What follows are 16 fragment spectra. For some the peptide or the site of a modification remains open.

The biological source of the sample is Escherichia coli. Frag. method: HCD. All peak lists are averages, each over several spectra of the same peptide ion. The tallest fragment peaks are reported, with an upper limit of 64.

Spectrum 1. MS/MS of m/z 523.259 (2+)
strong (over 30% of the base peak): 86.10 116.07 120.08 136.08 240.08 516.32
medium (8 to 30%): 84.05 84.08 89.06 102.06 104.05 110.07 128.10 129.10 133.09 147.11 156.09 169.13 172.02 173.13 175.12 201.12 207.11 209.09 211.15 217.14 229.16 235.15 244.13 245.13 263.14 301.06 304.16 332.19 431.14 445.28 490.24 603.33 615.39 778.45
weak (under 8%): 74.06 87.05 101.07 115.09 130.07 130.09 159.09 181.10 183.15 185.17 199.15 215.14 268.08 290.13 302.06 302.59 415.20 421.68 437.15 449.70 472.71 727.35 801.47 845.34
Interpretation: Q[Gln->pyro-Glu]PSFLWER
Confidence: very strong, 99%
Next best: -
Assigned peaks: a1 (84.05) | immonium L/I (86.10) | immonium E (102.06) | immonium F (120.08) | immonium W (159.09) | y1 (175.12) | a2 (181.10) | b2 (209.09) | y2 (304.16) | y3 (490.24) | y4 (603.33)

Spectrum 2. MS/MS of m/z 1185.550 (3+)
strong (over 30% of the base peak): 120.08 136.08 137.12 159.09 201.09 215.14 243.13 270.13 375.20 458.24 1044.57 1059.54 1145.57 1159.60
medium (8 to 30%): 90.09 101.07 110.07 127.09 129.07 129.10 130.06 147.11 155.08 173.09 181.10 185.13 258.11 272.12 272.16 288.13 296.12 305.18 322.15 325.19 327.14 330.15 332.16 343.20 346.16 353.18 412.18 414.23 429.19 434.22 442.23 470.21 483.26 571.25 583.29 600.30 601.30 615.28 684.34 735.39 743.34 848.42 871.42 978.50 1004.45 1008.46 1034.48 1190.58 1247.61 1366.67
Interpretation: PVM[Oxidation]AAEQGGFSGPSATQSQAGGFQGPN[Deamidated]GSVTTVESAK
Confidence: strong, 90%
Next best: -
Assigned peaks: immonium Q (101.07) | immonium F (120.08) | y1-H2O (129.10) | y1 (147.11) | y3 (305.18) | y4 (434.22) | b6 (615.28) | y7 (735.39) | b7 (743.34) | y10 (978.50) | b10 (1004.45) | y12 (1190.58) | y13 (1247.61)

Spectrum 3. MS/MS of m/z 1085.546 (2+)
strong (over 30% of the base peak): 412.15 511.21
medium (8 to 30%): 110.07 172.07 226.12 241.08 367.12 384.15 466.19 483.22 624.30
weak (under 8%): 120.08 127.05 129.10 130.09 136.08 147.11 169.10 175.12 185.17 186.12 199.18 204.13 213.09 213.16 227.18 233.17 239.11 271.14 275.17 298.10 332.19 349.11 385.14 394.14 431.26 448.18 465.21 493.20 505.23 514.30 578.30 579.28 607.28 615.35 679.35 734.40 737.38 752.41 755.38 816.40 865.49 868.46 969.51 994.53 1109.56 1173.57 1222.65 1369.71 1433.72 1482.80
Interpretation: Q[Gln->pyro-Glu]EGNVILFIDELHTM[Oxidation]VGAGK
Confidence: very strong, 99%
Next best: -
Assigned peaks: immonium H (110.07) | immonium F (120.08) | y1-H2O (129.10) | y1-NH3 (130.09) | y1 (147.11) | int(GN) (172.07) | int(VI-CO) (185.17) | y2-H2O (186.12) | int(IL-CO) (199.18) | y2 (204.13) | a2 (213.09) | int(VI) (213.16) | int(IL) (227.18) | int(HT) (239.11) | b2 (241.08) | int(GNV) (271.14) | y3 (275.17) | b3 (298.10) | y4 (332.19) | a4 (384.15) | b4-H2O (394.14) | b4 (412.15) | y5 (431.26) | a5 (483.22) | b5-H2O (493.20) | int(FIDE) (505.23) | b5 (511.21) | y6-CH4SO (514.30) | y6 (578.30) | b6-NH3 (607.28) | y7-CH4SO (615.35) | b6 (624.30) | y7 (679.35) | b7 (737.38) | y8-CH4SO (752.41) | y8 (816.40) | y9-CH4SO (865.49) | y10-CH4SO (994.53) | y11-CH4SO (1109.56) | y11 (1173.57) | y12-CH4SO (1222.65) | y13-CH4SO (1369.71) | y13 (1433.72) | y14-CH4SO (1482.80)

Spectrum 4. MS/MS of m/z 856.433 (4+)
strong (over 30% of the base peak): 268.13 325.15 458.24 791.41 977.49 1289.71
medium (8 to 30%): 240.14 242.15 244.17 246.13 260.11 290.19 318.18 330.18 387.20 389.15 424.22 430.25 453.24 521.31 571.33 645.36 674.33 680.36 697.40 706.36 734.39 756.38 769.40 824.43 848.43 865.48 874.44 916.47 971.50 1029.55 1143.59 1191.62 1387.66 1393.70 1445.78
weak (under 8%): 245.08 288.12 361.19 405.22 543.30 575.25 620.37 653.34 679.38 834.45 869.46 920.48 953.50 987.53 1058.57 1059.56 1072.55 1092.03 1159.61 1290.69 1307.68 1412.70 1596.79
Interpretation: QILDLNPALN[Deamidated]FVC[Carbamidomethyl]IDVANGYSEHFVQFVAK
Confidence: strong, 85%
Next best: something else, very weak, 15%
Assigned peaks: b2 (242.15) | b4-NH3 (453.24) | b6-H2O (679.38) | b6-NH3 (680.36) | b6 (697.40) | y12^2+ (706.36) | y29^4+ (824.43) | y15^2+ (848.43) | b8 (865.48) | y17-H2O^2+ (953.50) | y19^2+ (1092.03) | y10 (1191.62) | y12-H2O (1393.70) | y14 (1596.79)

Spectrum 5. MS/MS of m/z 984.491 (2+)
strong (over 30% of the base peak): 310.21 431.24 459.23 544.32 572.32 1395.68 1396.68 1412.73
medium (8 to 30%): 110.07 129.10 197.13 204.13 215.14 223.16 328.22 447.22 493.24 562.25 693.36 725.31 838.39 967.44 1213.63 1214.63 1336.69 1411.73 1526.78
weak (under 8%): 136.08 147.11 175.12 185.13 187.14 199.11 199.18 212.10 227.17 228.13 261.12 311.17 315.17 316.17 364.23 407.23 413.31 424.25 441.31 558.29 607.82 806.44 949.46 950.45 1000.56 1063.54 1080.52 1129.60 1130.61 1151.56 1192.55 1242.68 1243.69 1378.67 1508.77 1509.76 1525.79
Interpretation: Q[Gln->pyro-Glu]PLHIPFAIELYDN[Deamidated]EGK
Confidence: strong, 90%
Next best: -
Assigned peaks: immonium H (110.07) | y1-H2O (129.10) | immonium Y (136.08) | y1 (147.11) | y2 (204.13) | y3-H2O (315.17) | int(PFA) (316.17) | int(LHI) (364.23) | a4 (431.24) | b4 (459.23) | a5 (544.32) | int(PFAIE) (558.29) | b5 (572.32) | b9 (1000.56) | b10 (1129.60) | b10 13C (1130.61) | b11 (1242.68) | b11 13C (1243.69) | y13 (1509.76)

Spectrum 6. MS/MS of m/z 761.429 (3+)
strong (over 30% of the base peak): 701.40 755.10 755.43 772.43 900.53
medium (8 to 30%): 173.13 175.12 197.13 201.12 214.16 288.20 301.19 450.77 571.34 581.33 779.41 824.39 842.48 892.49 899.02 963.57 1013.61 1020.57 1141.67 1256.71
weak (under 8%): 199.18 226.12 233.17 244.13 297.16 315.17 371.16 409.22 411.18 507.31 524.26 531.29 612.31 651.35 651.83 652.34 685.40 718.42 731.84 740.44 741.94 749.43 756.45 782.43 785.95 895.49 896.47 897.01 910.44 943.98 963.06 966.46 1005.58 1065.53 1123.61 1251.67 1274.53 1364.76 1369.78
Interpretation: QLDKLN[Deamidated]SLLDGALKAGLNEIR
Confidence: moderate, 80%
Next best: Q[Deamidated]LDKLNSLLDGALKAGLNEIR, very weak, 15%
Too few site-determining ions to place the modification firmly.
Assigned peaks, assuming the first: int(SL-CO) (173.13) | y1 (175.12) | int(SL) (201.12) | a2 (214.16) | int(DK) (244.13) | y2 (288.20) | y8^2+ (450.77) | y9^2+ (507.31) | y4 (531.29) | y11^2+ (571.34) | b5-NH3 (581.33) | y13^2+ (685.40) | y6 (701.40) | y14^2+ (741.94) | precursor-H2O^3+ (755.43) | y7 (772.43) | b8-H2O (895.49) | b8-NH3 (896.47) | y8 (900.53) | y18^2+ (963.57) | y9 (1013.61) | b10-H2O (1123.61) | y11 (1141.67) | y12 (1256.71) | b13-H2O (1364.76) | y13 (1369.78)

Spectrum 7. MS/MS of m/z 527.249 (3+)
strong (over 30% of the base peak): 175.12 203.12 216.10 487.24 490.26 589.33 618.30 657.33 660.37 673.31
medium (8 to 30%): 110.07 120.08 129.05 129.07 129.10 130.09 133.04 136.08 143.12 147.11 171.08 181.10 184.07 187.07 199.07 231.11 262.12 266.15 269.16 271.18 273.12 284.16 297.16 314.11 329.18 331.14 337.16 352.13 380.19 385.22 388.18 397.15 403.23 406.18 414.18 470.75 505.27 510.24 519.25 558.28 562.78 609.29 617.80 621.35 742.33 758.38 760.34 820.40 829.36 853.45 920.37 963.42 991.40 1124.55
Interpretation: RC[Carbamidomethyl]AVADSC[Carbamidomethyl]AVSIDR
Confidence: very strong, 99%
Next best: -
Assigned peaks: immonium C(cam) (133.04) | y1 (175.12) | y2-NH3 (273.12) | int(C[Carbamidomethyl]AV) (331.14) | b6^2+ (337.16) | y3-H2O (385.22) | b3 (388.18) | y3 (403.23) | b4 (487.24) | y4 (490.26) | b5 (558.28) | y5 (589.33) | y6 (660.37) | b6 (673.31) | b7-H2O (742.33) | b7 (760.34) | y7 (820.40) | b8 (920.37) | a9 (963.42) | b9 (991.40)

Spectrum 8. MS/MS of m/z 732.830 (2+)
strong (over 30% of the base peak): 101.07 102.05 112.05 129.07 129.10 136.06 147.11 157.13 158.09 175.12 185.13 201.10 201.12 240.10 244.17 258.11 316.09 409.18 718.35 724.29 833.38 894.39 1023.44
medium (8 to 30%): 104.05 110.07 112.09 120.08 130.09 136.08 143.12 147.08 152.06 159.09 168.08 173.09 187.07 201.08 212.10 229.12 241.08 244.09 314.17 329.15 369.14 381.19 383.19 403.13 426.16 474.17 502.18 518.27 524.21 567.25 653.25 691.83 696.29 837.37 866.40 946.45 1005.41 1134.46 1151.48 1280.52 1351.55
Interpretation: QGM[Oxidation]WLN[Deamidated]AEQQSR
Confidence: strong, 90%
Next best: -
Assigned peaks: a1 (101.07) | immonium E (102.05) | immonium M (104.05) | immonium R-NH3 (112.09) | a2 (158.09) | immonium W (159.09) | b2-H2O (168.08) | y1 (175.12) | b3-NH3 (316.09) | int(AEQ) (329.15) | b4-NH3 (502.18) | y4 (518.27) | y6 (718.35) | y7 (833.38) | y8 (946.45)

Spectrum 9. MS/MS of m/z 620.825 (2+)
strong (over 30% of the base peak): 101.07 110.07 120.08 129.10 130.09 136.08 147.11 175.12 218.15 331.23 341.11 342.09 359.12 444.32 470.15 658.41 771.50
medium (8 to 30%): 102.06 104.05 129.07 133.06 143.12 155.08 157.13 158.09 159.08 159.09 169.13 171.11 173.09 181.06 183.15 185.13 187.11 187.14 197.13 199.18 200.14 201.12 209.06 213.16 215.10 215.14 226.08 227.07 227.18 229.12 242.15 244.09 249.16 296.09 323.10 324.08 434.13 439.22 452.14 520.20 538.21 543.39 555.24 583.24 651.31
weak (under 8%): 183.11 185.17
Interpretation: Q[Gln->pyro-Glu]N[Deamidated]DQIDVLLAK
Confidence: very strong, 99%
Next best: -
Assigned peaks: immonium Q (101.07) | y1-H2O (129.10) | y1-NH3 (130.09) | y1 (147.11) | int(LA-CO) (157.13) | int(LA) (185.13) | int(VL-CO) (185.17) | int(DV-CO) (187.11) | int(LL-CO) (199.18) | y2-H2O (200.14) | y2-NH3 (201.12) | b2-H2O (209.06) | int(VL) (213.16) | int(DV) (215.10) | y2 (218.15) | b2 (227.07) | int(LL) (227.18) | int(ID) (229.12) | int(QI) (242.15) | int(DQ) (244.09) | b3-H2O (324.08) | y3 (331.23) | b3 (342.09) | int(N[Deamidated]DQ) (359.12) | y4 (444.32) | b4-H2O (452.14) | b4 (470.15) | y5 (543.39) | a5 (555.24) | b5 (583.24) | y6 (658.41) | y7 (771.50)

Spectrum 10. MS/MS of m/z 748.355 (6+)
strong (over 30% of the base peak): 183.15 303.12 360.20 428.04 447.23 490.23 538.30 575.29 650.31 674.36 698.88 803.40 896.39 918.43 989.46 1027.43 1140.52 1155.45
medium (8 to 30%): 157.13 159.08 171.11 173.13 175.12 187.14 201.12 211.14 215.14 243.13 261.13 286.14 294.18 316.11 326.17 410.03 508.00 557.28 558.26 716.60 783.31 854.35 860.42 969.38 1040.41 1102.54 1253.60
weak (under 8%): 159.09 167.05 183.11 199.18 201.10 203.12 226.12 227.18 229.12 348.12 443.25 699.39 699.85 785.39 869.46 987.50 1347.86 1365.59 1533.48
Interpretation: PVQGEGGFYAASPAFMQRLRALC[Carbamidomethyl]DEH[Phospho]GIMLIADEVQSGAGR
Confidence: weak, 50%
Next best: VPQGEGGFYAASPAFMQRLRALC[Carbamidomethyl]DEH[Phospho]GIMLIADEVQSGAGR, very weak, 10%; something else, weak, 40%
The order of two neighbouring residues is in doubt.
Assigned peaks, assuming the first: y1 (175.12) | int(ADE) (316.11) | y4 (360.20) | y5 (447.23) | y6-H2O (557.28) | y6-NH3 (558.26) | y6 (575.29) | y7 (674.36) | y8-H2O (785.39) | y8 (803.40) | y9 (918.43) | y10 (989.46) | y11 (1102.54)

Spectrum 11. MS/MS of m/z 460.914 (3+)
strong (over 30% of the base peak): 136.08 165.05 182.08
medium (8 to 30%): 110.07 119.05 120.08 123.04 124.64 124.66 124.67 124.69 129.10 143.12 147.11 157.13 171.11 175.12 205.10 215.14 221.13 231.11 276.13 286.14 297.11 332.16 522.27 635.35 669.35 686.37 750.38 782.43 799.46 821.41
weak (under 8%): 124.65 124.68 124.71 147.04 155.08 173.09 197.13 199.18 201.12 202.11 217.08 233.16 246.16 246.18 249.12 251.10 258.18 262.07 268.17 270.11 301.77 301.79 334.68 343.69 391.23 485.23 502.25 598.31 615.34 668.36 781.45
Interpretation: QVHHIAIIATDY
Confidence: very strong, 99%
Next best: -
Assigned peaks: immonium H (110.07) | immonium Y (136.08) | y1 (182.08) | y2 (297.11) | b6-H2O^2+ (334.68) | b6^2+ (343.69) | b7-H2O^2+ (391.23) | b4-NH3 (485.23) | b4 (502.25) | b5-NH3 (598.31) | b5 (615.34) | b6-H2O (668.36) | b6-NH3 (669.35) | b6 (686.37) | b7-H2O (781.45) | b7-NH3 (782.43) | b7 (799.46)

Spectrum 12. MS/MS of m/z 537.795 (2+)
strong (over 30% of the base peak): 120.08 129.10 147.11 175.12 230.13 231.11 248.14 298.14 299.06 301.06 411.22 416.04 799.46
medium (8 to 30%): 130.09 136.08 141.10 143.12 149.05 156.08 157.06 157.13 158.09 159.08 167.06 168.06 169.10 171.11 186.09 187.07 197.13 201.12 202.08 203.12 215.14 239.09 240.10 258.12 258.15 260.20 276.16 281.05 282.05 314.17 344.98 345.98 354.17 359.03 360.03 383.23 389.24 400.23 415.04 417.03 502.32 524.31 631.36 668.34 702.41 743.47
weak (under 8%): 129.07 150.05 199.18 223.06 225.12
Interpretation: QFPAELIEK
Confidence: very strong, 99%
Next best: -
Assigned peaks: immonium F (120.08) | y1-H2O (129.10) | y1-NH3 (130.09) | y1 (147.11) | a2 (248.14) | b2-H2O (258.12) | y2-H2O (258.15) | y2 (276.16) | int(PAE) (298.14) | int(AEL) (314.17) | y3 (389.24) | y7^2+ (400.23) | int(PAEL) (411.22) | y4 (502.32) | int(PAELI) (524.31) | y5 (631.36) | b6-H2O (668.34) | y6 (702.41)

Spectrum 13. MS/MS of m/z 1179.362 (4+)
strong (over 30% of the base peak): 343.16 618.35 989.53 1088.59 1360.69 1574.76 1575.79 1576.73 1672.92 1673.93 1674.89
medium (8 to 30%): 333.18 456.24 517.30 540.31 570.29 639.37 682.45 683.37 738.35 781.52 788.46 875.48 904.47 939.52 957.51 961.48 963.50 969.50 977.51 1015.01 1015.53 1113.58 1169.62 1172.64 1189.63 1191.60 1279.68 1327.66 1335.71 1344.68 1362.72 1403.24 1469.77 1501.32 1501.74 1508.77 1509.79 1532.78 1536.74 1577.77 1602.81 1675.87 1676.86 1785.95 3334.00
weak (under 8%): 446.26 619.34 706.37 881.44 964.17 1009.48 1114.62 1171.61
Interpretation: PVTLEVTKAIHN[Deamidated]DLKPFGATIN[Deamidated]N[Deamidated]TTQTLWFGNTVNSAVTAIDAK
Confidence: weak, 60%
Next best: PVTLEVTKAIHN[Deamidated]DLKPFGATIN[Deamidated]NTTQTLWFGN[Deamidated]TVNSAVTAIDAK, very weak, 10%; PVTLEVTKAIHN[Deamidated]DLKPFGATINN[Deamidated]TTQTLWFGN[Deamidated]TVNSAVTAIDAK, very weak, 10%; PVTLEVTKAIHNDLKPFGATIN[Deamidated]N[Deamidated]TTQTLWFGN[Deamidated]TVNSAVTAIDAK, very weak, 5%
Too few site-determining ions to place the modification firmly.
Assigned peaks, assuming the first: y3 (333.18) | y4 (446.26) | y5 (517.30) | b5 (540.31) | y6 (618.35) | y6 13C (619.34) | b6 (639.37) | y8 (788.46) | y9 (875.48) | y10 (989.53) | y11 (1088.59) | y12 (1189.63) | y14 (1360.69) | y16-H2O (1675.87) | y16-H2O 13C (1676.86)

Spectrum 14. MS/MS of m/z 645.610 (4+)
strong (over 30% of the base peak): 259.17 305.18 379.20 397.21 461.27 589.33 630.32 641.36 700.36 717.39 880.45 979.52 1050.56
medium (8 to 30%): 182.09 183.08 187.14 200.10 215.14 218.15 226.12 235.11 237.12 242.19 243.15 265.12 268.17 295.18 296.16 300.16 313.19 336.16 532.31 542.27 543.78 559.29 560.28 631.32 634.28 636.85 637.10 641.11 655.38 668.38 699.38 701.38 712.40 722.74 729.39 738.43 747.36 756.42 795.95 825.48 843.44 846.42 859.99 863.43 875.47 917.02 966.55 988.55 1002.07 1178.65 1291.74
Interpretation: QALTYAVNKDAIIKAVYQGAGVSAK
Confidence: very strong, 99%
Next best: -
Assigned peaks: b2-H2O (182.09) | b2-NH3 (183.08) | int(LT-CO) (187.14) | b2 (200.10) | int(LT) (215.14) | y2 (218.15) | int(YA) (235.11) | int(TY-CO) (237.12) | int(IK) (242.19) | int(NK) (243.15) | int(TY) (265.12) | b3-NH3 (296.16) | int(DAI) (300.16) | y3 (305.18) | b3 (313.19) | int(TYA) (336.16) | b4-NH3 (397.21) | y5 (461.27) | y6 (532.31) | b10-H2O^2+ (543.78) | b5-H2O (559.29) | y7 (589.33) | b6-H2O (630.32) | b6-H2O 13C (631.32) | precursor-H2O^4+ (641.11) | precursor-NH3^4+ (641.36) | y20^3+ (668.38) | y8-H2O (699.38) | y8-NH3 (700.36) | y8 (717.39) | y21^3+ (722.74) | b7-H2O (729.39) | y15^2+ (738.43) | y22^3+ (756.42) | y16^2+ (795.95) | b8-H2O (843.44) | y17^2+ (859.99) | y9-NH3 (863.43) | y9 (880.45) | y18^2+ (917.02) | y19^2+ (966.55) | y10 (979.52) | y20^2+ (1002.07) | y11 (1050.56) | y12 (1178.65) | y13 (1291.74)

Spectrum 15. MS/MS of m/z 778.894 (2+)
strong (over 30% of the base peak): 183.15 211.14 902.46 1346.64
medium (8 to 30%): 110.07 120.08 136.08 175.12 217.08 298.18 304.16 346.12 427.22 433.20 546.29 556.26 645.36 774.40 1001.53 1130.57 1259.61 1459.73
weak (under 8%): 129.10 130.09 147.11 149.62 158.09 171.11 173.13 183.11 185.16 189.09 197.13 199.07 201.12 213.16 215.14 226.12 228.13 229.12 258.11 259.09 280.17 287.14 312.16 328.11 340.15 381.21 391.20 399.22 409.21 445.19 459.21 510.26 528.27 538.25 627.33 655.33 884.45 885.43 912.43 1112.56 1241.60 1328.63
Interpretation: PLSEEVQEVLEER
Confidence: very strong, 99%
Next best: -
Assigned peaks: y1-NH3 (158.09) | int(LS-CO) (173.13) | y1 (175.12) | int(LS-H2O) (183.11) | a2 (183.15) | int(VL-CO) (185.16) | int(SE-CO) (189.09) | int(SE-H2O) (199.07) | int(LS) (201.12) | b2 (211.14) | int(VL) (213.16) | int(SE) (217.08) | int(VQ) (228.13) | int(EV) (229.12) | int(QE) (258.11) | int(EE) (259.09) | b3-H2O (280.17) | y2-NH3 (287.14) | b3 (298.18) | y2 (304.16) | int(SEE-H2O) (328.11) | int(SEE) (346.12) | a4 (399.22) | b4-H2O (409.21) | b4 (427.22) | y3 (433.20) | int(SEEV) (445.19) | int(LSEE) (459.21) | a5 (528.27) | b5-H2O (538.25) | y4 (546.29) | b5 (556.26) | a6 (627.33) | y5 (645.36) | b6 (655.33) | y6 (774.40) | y7-H2O (884.45) | y7-NH3 (885.43) | y7 (902.46) | b8 (912.43) | y8 (1001.53) | y9-H2O (1112.56) | y9 (1130.57) | y10-H2O (1241.60) | y10 (1259.61) | y11-H2O (1328.63) | y11 (1346.64) | y12 (1459.73)

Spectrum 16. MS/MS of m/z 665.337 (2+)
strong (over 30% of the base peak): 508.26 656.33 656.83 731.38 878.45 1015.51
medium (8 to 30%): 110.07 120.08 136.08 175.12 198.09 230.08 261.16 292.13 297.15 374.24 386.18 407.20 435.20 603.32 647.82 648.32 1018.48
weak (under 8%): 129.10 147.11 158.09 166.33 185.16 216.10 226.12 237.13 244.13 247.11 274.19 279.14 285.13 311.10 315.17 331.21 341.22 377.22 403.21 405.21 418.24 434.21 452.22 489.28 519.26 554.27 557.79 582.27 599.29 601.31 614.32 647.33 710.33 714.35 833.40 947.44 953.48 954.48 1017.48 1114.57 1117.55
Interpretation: QSVHFQNASGVR
Confidence: very strong, 99%
Next best: -
Assigned peaks: immonium H (110.07) | immonium F (120.08) | y1-NH3 (158.09) | y1 (175.12) | b2-H2O (198.09) | b2 (216.10) | int(SGV-H2O) (226.12) | int(VH) (237.13) | int(SGV) (244.13) | y2 (274.19) | int(HF) (285.13) | b3-H2O (297.15) | b3 (315.17) | y3 (331.21) | y4 (418.24) | b4-H2O (434.21) | b4-NH3 (435.20) | b4 (452.22) | y5 (489.28) | y9^2+ (508.26) | y10^2+ (557.79) | b5-NH3 (582.27) | b5 (599.29) | y11^2+ (601.31) | y6 (603.32) | precursor-H2O^2+ (656.33) | precursor-NH3^2+ (656.83) | b6-NH3 (710.33) | y7-NH3 (714.35) | y7 (731.38) | y8 (878.45) | y9 (1015.51) | y10 (1114.57)